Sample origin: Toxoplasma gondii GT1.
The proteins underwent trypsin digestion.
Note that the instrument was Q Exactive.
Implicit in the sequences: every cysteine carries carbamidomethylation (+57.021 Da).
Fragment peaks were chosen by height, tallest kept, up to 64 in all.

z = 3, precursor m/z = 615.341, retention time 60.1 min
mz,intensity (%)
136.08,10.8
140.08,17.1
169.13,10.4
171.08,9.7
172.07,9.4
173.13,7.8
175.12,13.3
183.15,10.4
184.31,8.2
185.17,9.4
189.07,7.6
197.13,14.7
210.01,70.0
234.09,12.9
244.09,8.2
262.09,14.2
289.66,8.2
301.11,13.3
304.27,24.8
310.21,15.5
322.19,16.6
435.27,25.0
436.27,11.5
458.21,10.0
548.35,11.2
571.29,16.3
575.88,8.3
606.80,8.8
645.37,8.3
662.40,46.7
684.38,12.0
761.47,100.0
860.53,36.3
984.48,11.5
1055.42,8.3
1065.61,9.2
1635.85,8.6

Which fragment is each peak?
169.13 int(PV-CO)
172.07 int(GN)
175.12 y1
197.13 int(PV)
234.09 a2
244.09 int(NE)
262.09 b2
301.11 int(GNE)
310.21 int(PVL)
322.19 y2
435.27 y3
458.21 b4
548.35 y4
571.29 b5
645.37 y5-NH3
662.40 y5
684.38 b6
761.47 y6
860.53 y7
984.48 b9

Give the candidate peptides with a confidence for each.
#1 CTPVLLGNEVVNLLFR | 99%

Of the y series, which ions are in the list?
y1, y2, y3, y4, y5, y6 and y7.

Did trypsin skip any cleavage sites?
It has none.

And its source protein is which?
High-temperature-induced dauer-formation protein (TGGT1_235490, S7URK2), residues 235 to 250.

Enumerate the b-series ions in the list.
b2, b4, b5, b6 and b9.